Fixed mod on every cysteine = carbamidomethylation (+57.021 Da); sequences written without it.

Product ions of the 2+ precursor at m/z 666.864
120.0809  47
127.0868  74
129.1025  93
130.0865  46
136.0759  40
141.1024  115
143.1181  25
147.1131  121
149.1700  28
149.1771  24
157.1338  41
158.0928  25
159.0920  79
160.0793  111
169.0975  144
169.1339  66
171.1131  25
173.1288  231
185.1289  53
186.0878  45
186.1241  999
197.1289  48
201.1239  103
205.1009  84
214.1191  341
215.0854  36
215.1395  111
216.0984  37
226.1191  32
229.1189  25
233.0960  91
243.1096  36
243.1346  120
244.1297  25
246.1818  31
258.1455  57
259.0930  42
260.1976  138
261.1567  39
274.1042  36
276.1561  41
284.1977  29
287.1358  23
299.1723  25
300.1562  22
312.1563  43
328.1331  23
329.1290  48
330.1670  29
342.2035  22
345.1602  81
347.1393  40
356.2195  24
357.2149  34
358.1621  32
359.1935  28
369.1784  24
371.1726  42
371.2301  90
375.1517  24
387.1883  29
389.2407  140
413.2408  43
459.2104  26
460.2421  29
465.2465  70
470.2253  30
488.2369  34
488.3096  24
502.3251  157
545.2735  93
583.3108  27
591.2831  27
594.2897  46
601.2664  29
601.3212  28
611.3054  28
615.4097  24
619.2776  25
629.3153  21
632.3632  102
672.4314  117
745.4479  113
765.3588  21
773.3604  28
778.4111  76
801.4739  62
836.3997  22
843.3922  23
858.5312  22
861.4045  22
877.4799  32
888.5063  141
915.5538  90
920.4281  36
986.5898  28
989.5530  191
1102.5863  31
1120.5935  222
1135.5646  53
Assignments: 147.1131 -> y1; 276.1561 -> y2; 389.2407 -> y3; 488.3096 -> y4; 632.3632 -> y6; 745.4479 -> y7; 858.5312 -> y8; 915.5538 -> y9; 986.5898 -> y10; 233.0960 -> b2; 347.1393 -> b3; 129.1025 -> y1-H2O; 130.0865 -> y1-NH3; 258.1455 -> y2-H2O; 371.2301 -> y3-H2O; 215.0854 -> b2-H2O; 329.1290 -> b3-H2O; 205.1009 -> a2
Peptide call: MTNAGILGSVIEK - confident, 99%
PTMs: none; Elemental formula: C57H101N15O19S; Theoretical neutral mass: 1331.7119 Da; Protein's organism: Fusobacterium nucleatum; Neutral mass: 1331.713 Da
Likely co-fragmented peptide: NVMTSEGILELK (2+, m/z 667.36): 214.1191 -> b2; 260.1976 -> y2; 345.1602 -> b3; 502.3251 -> y4; 615.4097 -> y5; 672.4314 -> y6; 801.4739 -> y7; 888.5063 -> y8; 989.5530 -> y9; 1120.5935 -> y10

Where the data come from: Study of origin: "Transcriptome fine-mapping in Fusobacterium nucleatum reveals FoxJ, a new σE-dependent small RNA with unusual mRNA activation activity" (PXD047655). Sample from Fusobacterium nucleatum subsp. nucleatum ATCC 23726. Conditions of this sample: strain: ATCC 23726; material: cells; genome: NZ_CP028109.1. The protein sample was treated with trypsin for digestion. Fragmentation: HCD; instrument: Orbitrap Fusion.